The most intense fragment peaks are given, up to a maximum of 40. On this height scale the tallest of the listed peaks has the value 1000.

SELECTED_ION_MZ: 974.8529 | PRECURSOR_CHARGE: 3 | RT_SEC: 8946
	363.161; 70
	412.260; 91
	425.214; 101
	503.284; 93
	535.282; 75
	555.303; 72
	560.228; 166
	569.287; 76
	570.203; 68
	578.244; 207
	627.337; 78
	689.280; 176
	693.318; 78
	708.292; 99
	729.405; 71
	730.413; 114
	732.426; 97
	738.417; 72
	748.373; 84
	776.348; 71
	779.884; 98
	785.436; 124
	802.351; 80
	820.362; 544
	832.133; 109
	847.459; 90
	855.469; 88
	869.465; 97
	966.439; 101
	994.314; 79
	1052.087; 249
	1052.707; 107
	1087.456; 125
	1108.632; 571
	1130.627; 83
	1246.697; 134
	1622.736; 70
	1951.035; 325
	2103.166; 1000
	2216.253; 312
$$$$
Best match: EEATFELPSLLSSGPAAAATLQLTVLHR (weak)
Observed mass: 2921.537 Da
Ions assigned:
560.228  b5-H2O
578.244  b5
802.351  b7-H2O
820.362  b7
1052.087  y21 2+
1108.632  y22 2+
1246.697  y24 2+
2103.166  y21
2216.253  y22

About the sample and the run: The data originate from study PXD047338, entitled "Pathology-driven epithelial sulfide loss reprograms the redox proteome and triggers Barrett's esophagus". Sampled organism(s): Homo sapiens. Experimental condition: material: esophageal biopsy. Proteolytic enzyme: trypsin. The instrument in this experiment was timsTOF Pro 2.